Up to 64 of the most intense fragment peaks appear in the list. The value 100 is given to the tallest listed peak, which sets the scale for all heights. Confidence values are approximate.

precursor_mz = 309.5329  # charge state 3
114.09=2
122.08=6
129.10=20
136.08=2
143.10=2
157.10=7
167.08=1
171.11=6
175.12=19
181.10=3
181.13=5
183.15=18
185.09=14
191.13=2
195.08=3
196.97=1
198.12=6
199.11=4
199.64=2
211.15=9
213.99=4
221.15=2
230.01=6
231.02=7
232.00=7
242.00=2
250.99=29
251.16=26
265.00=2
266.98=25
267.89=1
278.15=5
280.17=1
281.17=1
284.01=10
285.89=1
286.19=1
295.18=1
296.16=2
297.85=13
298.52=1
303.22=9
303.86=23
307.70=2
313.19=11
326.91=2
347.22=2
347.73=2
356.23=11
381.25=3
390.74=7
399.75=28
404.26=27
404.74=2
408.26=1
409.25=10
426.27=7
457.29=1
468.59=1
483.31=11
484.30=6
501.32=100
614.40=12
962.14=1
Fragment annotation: 175.12 -> y1+ +R, 303.22 -> y2+ +K, 404.26 -> y3+ +T, 501.32 -> y4+ +P, 251.16 -> y4++, 614.40 -> y5+ +L, 307.70 -> y5++, 356.23 -> y6++ +P, 399.75 -> y7++ +S, 313.19 -> b3+ +KSP, 157.10 -> b3++, 426.27 -> b4+ +L, 286.19 -> y2-NH3+, 483.31 -> y4-H2O+, 347.22 -> y6-H2O++, 390.74 -> y7-H2O++, 198.12 -> b2-H2O+, 199.11 -> b2-NH3+, 295.18 -> b3-H2O+, 296.16 -> b3-NH3+, 408.26 -> b4-H2O+, 409.25 -> b4-NH3+, 303.86 -> parent-NH3+++, 167.08 -> int SP-H2O, 183.15 -> int PL-CO, 185.09 -> int SP, 211.15 -> int PL
ID: KSPLPTKR
Confidence: very strong, 99%
Calculated monoisotopic mass: 925.5709 Da; Share of listed intensity explained: 66%; Cleavages seen: 7 of 7; Protein: Abasic site processing protein HMCES (HMCES, Q96FZ2); Protein positions: 321-328; Protein's organism: Homo sapiens

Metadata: In terms of species, the sample is from Homo sapiens. How were the ions fragmented? By HCD.